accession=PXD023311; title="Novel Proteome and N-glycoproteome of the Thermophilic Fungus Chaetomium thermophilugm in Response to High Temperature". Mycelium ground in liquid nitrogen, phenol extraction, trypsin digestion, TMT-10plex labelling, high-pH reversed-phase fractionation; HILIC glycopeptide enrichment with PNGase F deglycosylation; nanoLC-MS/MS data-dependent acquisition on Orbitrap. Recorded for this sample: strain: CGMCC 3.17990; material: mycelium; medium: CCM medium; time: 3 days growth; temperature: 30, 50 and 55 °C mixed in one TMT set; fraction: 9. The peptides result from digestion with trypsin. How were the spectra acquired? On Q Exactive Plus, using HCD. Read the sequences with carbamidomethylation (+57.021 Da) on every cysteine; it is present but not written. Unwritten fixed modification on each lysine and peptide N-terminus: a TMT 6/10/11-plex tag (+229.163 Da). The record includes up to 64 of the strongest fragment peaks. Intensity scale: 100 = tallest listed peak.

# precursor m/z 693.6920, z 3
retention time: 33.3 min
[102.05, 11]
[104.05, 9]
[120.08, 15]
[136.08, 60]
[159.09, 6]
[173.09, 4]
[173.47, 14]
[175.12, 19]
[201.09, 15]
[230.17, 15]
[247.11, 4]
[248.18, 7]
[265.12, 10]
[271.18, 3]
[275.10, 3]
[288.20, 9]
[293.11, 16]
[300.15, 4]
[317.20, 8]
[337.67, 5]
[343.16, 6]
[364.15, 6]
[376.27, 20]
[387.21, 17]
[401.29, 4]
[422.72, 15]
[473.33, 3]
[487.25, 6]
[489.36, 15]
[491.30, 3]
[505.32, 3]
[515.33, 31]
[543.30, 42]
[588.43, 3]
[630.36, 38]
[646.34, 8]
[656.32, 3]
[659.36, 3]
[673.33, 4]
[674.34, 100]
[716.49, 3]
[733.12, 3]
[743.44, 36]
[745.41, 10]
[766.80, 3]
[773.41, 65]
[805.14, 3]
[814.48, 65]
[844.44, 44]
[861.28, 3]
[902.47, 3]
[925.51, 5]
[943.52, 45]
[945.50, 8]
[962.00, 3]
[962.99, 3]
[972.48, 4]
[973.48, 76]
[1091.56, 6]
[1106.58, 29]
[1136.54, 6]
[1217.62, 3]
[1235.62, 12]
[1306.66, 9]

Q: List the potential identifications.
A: SPEMVAEYEALDNIIR - confident

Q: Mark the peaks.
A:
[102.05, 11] [imm E]
[104.05, 9] [imm M]
[120.08, 15] [unknown]
[136.08, 60] [imm Y]
[159.09, 6] [unknown]
[173.09, 4] [int. AE-CO]
[173.47, 14] [unknown]
[175.12, 19] [y1]
[201.09, 15] [int. AE]
[230.17, 15] [cleaved tag]
[247.11, 4] [unknown]
[248.18, 7] [unknown]
[265.12, 10] [int. EY-CO]
[271.18, 3] [y2-NH3]
[275.10, 3] [int. EY-H2O]
[288.20, 9] [y2]
[293.11, 16] [int. EY]
[300.15, 4] [int. VAE]
[317.20, 8] [b1]
[337.67, 5] [unknown]
[343.16, 6] [int. LDN]
[364.15, 6] [int. AEY]
[376.27, 20] [unknown]
[387.21, 17] [unknown]
[401.29, 4] [y3]
[422.72, 15] [unknown]
[473.33, 3] [unknown]
[487.25, 6] [unknown]
[489.36, 15] [unknown]
[491.30, 3] [unknown]
[505.32, 3] [unknown]
[515.33, 31] [y4]
[543.30, 42] [b3]
[588.43, 3] [unknown]
[630.36, 38] [y5]
[646.34, 8] [a4]
[656.32, 3] [b4-H2O]
[659.36, 3] [unknown]
[673.33, 4] [unknown]
[674.34, 100] [b4]
[716.49, 3] [unknown]
[733.12, 3] [unknown]
[743.44, 36] [y6]
[745.41, 10] [a5]
[766.80, 3] [unknown]
[773.41, 65] [b5]
[805.14, 3] [unknown]
[814.48, 65] [y7]
[844.44, 44] [b6]
[861.28, 3] [unknown]
[902.47, 3] [unknown]
[925.51, 5] [y8-H2O]
[943.52, 45] [y8]
[945.50, 8] [unknown]
[962.00, 3] [unknown]
[962.99, 3] [unknown]
[972.48, 4] [unknown]
[973.48, 76] [b7]
[1091.56, 6] [unknown]
[1106.58, 29] [y9]
[1136.54, 6] [b8]
[1217.62, 3] [y10-H2O]
[1235.62, 12] [y10]
[1306.66, 9] [y11]

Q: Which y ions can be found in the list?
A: y1, y2, y3, y4, y5, y6, y7, y8, y9, y10 and y11.

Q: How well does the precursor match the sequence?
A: Calculation gives m/z 693.6925, hence an error of -0.7 ppm.

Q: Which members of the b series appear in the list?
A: b1, b3, b4, b5, b6, b7 and b8.

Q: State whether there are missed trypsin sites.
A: It has none.